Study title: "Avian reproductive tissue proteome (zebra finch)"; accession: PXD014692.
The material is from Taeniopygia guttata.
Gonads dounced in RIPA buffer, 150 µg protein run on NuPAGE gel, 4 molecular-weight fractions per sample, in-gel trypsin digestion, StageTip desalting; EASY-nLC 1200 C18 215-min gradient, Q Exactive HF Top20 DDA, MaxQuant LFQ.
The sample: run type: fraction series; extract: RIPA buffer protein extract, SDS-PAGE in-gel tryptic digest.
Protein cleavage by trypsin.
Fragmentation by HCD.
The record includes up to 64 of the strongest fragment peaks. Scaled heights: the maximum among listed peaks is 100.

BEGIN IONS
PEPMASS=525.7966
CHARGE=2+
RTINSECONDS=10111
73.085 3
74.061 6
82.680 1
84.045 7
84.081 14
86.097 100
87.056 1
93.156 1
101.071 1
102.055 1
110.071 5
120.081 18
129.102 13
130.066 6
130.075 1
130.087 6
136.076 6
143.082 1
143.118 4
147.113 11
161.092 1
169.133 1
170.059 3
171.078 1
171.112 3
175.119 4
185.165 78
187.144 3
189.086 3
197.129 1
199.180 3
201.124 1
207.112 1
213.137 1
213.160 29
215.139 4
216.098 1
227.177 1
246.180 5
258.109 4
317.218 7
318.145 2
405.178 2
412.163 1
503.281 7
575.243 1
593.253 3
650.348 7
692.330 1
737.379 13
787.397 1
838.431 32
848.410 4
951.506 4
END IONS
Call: VLTSFGEAVK (99%)
Monoisotopic mass: 1049.5757 Da; Cleavages seen: 8 of 9; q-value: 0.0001; Observed mass: 1049.579 Da; Order not fixed by the main ion series: G6-E7
Annotated peaks:
mz,ion
147.113,y1 +K
246.180,y2 +V
317.218,y3 +A
503.281,y5 +GE
650.348,y6 +F
737.379,y7 +S
838.431,y8 +T
951.506,y9 +L
213.160,b2 +VL
129.102,y1-H2O
130.087,y1-NH3
787.397,b8-H2O
185.165,a2
143.118,int AV-CO
161.092,int TS-CO
171.078,int TS-H2O
171.112,int AV
187.144,int LT-CO
189.086,int TS
197.129,int LT-H2O
215.139,int LT
258.109,int GEA
405.178,int FGEA
74.061,imm. T
84.045,imm. E-H2O
84.081,imm. K-NH3
86.097,imm. L/I
102.055,imm. E
120.081,imm. F